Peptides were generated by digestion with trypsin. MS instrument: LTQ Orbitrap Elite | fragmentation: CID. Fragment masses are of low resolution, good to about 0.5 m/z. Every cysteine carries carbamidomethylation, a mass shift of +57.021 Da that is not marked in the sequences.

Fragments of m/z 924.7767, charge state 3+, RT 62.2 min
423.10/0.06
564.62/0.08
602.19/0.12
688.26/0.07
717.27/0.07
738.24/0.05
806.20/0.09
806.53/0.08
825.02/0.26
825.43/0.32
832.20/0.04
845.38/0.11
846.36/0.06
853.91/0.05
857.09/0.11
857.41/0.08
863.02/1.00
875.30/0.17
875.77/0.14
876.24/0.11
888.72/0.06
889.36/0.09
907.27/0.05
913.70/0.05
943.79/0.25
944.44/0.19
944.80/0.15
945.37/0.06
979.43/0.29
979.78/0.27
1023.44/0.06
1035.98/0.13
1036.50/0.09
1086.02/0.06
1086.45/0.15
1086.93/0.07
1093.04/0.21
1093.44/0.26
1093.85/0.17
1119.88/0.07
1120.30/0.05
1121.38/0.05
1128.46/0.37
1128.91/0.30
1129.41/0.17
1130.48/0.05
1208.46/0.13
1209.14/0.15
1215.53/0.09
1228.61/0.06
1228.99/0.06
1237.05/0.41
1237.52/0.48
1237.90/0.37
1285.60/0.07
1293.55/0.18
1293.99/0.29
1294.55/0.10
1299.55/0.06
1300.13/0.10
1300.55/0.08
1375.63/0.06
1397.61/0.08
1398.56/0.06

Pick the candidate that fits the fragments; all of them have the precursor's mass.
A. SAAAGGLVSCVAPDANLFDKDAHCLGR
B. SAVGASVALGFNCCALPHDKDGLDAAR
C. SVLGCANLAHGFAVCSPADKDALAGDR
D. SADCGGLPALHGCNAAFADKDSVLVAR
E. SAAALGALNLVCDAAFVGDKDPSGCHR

Best fit: C
Matching b and y ions: 3 for A, 8 for B, 24 for C, 2 for D and 6 for E.

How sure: 99%
Labelled peaks:
863.02: y25(3+)
1237.52: y24(2+)
825.43: y24(3+)
1128.91: y22(2+)
979.43: y19(2+)
1293.99: y25(2+)
1093.44: y21(2+)
943.79: y18(2+)
875.30: y17(2+)
1086.45: b21(2+)
1035.98: y20(2+)
1208.46: y23(2+)
602.19: y6
845.38: y8
1215.53: y12
806.20: y23(3+)
1397.61: b14
688.26: y13(2+)
717.27: y7
1375.63: y13
846.36: y8 iso1
1299.55: b26(2+)
1023.44: b10
1398.56: b14 iso1
907.27: b18(2+)
1121.38: b22(2+)